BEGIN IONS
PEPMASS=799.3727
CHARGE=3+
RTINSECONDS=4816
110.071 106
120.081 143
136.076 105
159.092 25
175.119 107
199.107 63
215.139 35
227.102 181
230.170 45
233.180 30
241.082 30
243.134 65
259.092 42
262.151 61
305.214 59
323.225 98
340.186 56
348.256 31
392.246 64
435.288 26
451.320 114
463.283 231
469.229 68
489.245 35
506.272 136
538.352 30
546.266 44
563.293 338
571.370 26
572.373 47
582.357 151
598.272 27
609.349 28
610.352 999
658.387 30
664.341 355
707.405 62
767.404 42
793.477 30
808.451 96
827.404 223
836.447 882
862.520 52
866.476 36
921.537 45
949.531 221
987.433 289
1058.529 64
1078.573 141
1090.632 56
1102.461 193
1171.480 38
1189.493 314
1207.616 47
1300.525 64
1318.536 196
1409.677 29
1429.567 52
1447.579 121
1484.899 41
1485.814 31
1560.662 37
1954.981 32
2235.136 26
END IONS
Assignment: [+304.2071]-SAFPELEESDC[+57.0215]YTGPFSR
Confidence in the match: confident
Mods: a TMTpro tag on the N-terminus and carbamidomethylation on C11 | Calculated mass: 2395.0963 Da | Backbone bonds with an ion: 16 of 17 | Order not shown by the fragments: P15-F16
Fragment ions:
  610.352 b3
  836.447 b5
  664.341 y6
  563.293 y5
  1189.493 y10
  987.433 y8
  463.283 b2
  827.404 y7
  949.531 b6
  1318.536 y11
  1102.461 y9
  227.102 int PE
  582.357 a3
  120.081 immonium F
  1078.573 b7
  506.272 y4
  1447.579 y12
  175.119 y1
  136.076 immonium Y
  808.451 a5
  469.229 int PELE
  243.134 int EL
  392.246 b1
  1300.525 y11-H2O
  199.107 int PE-CO
  707.405 b4
  262.151 y2
  305.214 whole tag
  340.186 int PEL
  1429.567 y12-H2O
  1207.616 b8
  921.537 a6
  546.266 y5-NH3
  259.092 int EE
  1171.480 y10-H2O
  1560.662 y13
  215.139 int EL-CO
  489.245 y4-NH3
  241.082 int EE-H2O
  1409.677 b10
  598.272 int PELEE
  435.288 a2

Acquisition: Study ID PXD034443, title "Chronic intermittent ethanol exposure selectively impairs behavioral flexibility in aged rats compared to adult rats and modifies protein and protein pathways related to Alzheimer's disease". The sample was taken from Rattus norvegicus. Enzymatic digestion was performed using trypsin. Source instrument: Q Exactive HF.